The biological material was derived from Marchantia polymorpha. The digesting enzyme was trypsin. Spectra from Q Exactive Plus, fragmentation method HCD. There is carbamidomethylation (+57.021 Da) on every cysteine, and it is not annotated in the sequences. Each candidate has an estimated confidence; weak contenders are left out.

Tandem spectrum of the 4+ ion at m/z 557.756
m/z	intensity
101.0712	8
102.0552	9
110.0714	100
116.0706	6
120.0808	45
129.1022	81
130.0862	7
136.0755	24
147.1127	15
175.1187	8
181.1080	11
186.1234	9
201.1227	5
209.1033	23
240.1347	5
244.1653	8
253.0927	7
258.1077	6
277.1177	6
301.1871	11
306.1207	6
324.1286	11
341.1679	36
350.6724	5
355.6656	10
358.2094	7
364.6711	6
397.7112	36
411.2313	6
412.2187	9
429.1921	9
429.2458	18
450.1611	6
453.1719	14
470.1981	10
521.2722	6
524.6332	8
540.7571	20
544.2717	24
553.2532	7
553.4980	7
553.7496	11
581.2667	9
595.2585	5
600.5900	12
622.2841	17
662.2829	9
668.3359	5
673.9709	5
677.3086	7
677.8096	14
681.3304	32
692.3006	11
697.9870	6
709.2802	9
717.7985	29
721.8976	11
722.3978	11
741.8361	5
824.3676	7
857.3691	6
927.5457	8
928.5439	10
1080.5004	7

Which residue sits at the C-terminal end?
K, lysine.

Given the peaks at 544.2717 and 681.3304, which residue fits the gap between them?
The difference is 137.0587, which corresponds to histidine (H), residue mass 137.0589.

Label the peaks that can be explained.
147.11 y1, 244.17 y2, 301.19 y3, 429.25 y4, 544.27 y5, 681.33 y6, 341.17 y6²⁺, 397.71 y7²⁺, 1080.50 y10, 540.76 y10²⁺, 622.28 y11²⁺, 824.37 y14²⁺, 673.97 y17³⁺, 209.10 b2, 324.13 b3, 453.17 b4, 581.27 b5, 364.67 b6²⁺, 857.37 b7, 429.19 b7²⁺, 717.80 b12²⁺, 600.59 b15³⁺, 662.28 b17³⁺, 129.10 y1-H2O, 130.09 y1-NH3, 411.23 y4-H2O, 412.22 y4-NH3, 677.31 y12-H2O²⁺, 677.81 y12-NH3²⁺, 741.84 y13-H2O²⁺, 306.12 b3-H2O, 355.67 b6-H2O²⁺, 709.28 b12-NH3²⁺, 181.11 a2, 553.25 precursor-H2O⁴⁺, 553.50 precursor-NH3⁴⁺, 253.09 internal-HD, 258.11 internal-EQ, 277.12 internal-FE, 450.16 internal-YGND, 101.07 Imm-Q, 102.06 Imm-E, 110.07 Imm-H, 120.08 Imm-F, 136.08 Imm-Y, 553.75 precursor-NH3⁴⁺ iso1

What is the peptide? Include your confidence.
HADEKFEQYGNDLHDQGPK (secure)

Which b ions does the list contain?
b2, b3, b4, b5, b6, b7, b12, b15 and b17.

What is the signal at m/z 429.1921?
Assignment for m/z 429.1921: b7²⁺, i.e. the first 7 residues (HADEKFE), charge 2+.

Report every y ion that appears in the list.
y1, y2, y3, y4, y5, y6, y7, y10, y11, y14 and y17.

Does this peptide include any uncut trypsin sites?
Cleavage was missed after K5, for a total of 1.